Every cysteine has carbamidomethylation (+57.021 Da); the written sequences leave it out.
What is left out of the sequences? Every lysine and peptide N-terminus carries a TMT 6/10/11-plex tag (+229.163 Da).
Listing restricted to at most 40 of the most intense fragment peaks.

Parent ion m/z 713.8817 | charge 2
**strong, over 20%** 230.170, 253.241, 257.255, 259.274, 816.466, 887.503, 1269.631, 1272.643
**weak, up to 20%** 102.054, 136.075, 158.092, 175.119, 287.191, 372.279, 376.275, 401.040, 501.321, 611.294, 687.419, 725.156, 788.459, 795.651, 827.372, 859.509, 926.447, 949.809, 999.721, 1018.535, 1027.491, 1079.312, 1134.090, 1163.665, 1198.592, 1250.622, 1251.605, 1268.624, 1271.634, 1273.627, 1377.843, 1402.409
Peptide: GLTVSEAMYAR
Reliability: high
Next best: -
PTMs: only the fixed ones; Chemical formula: C59[13C]4H104N15[15N]O19S; Calculated mass: 1425.7489 Da; Error: -0.0 ppm; Intensity explained: 32%; Bond coverage: 9 of 10; Source protein: Myosin I (MGAL_10B026150, A0A8B6BZN5); Location: 1047-1057; Species: Mytilus galloprovincialis
Annotation:
- imm E, 102.054
- imm Y, 136.075
- y1-NH3, 158.092
- y1, 175.119
- tag ion, 230.170
- b1, 287.191
- a2, 372.279
- b3, 501.321
- y5, 611.294
- b5, 687.419
- b6, 816.466
- y7, 827.372
- a7, 859.509
- b7, 887.503
- y8, 926.447
- b8, 1018.535
- y9, 1027.491

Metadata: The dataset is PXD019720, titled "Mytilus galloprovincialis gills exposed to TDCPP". Sampled organism(s): Mytilus galloprovincialis. The protease here was trypsin. The mass spectrometer used for acquisition was LTQ Orbitrap Elite.